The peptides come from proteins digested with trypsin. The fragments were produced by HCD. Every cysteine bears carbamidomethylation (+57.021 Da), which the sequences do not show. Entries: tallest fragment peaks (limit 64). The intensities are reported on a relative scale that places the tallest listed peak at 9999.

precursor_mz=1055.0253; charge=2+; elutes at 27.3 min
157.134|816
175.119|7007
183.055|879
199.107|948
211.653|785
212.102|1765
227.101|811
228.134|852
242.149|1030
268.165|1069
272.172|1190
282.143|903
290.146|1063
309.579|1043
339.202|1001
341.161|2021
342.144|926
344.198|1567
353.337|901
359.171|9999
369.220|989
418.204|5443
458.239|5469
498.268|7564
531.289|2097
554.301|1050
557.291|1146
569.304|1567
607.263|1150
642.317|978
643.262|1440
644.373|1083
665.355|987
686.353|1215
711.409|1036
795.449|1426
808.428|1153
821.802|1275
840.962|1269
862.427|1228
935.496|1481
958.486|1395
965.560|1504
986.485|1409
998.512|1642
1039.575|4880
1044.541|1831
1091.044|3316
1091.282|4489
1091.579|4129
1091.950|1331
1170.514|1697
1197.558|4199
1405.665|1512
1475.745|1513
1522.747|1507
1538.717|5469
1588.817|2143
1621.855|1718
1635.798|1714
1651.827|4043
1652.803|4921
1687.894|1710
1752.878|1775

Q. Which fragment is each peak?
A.
- y1, 175.12
- y2, 290.15
- y3, 418.20
- y4, 531.29
- y5, 644.37
- y7, 935.50
- y12, 1538.72
- y13, 1651.83
- b2, 212.10
- b3, 359.17
- b4, 458.24
- b3-H2O, 341.16
- b3-NH3, 342.14
- b5-NH3, 554.30
- int PFV, 344.20
- int PFVIND, 686.35

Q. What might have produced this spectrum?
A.
- NPFVINDLNM[Oxidation]QYLIQDR (prob. 99%)

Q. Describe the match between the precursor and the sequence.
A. We calculate m/z 1055.0253, so the error is 0.0 ppm.